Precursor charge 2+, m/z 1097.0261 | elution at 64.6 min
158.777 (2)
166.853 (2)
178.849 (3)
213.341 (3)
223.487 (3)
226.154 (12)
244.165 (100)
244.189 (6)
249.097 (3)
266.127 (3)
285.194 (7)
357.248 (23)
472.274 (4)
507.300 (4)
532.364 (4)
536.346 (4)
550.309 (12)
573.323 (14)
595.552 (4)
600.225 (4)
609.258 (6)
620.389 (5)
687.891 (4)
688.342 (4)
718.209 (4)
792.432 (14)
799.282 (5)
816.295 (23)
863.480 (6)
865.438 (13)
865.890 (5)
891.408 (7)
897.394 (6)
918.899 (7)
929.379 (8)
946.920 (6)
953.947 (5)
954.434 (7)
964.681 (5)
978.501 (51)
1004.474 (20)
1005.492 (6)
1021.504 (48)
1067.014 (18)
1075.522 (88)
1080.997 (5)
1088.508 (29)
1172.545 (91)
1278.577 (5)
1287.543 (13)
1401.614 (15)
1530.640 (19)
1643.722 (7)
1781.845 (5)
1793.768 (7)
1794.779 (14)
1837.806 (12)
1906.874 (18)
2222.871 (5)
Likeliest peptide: [+43.0058]-IKQHLENDPGSNEDTDIPK, 99%
PTMs: carbamylation on the N-terminus
Formula: C91H145N27O36
Precursor error: +1.4 ppm
Protein match: Thioredoxin-like protein 1 (TXNL1, O43396)
Measured neutral mass: 2192.038 Da
Stretches of unproven order: I1-K2, Q3-H4, N7-D8, P9-E13, P18-K19
Peak annotations: y2-H2O 226.15, y2 244.17, b2 285.19, y3 357.25, y4 472.27, internal KQHL 507.30, b4 550.31, y5 573.32, internal PGSNED 600.23, y6 688.34, b6 792.43, b16 2+ 918.90, b8-NH3 1004.47, b8 1021.50, precursor-NH3 2+ 1088.51, y11 1172.55, y13 1401.61, y14 1530.64, y15 1643.72

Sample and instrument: The sample was taken from Homo sapiens. Experimental condition: strain: LoVo. Proteolysis was carried out with trypsin. Spectra were acquired by HCD fragmentation.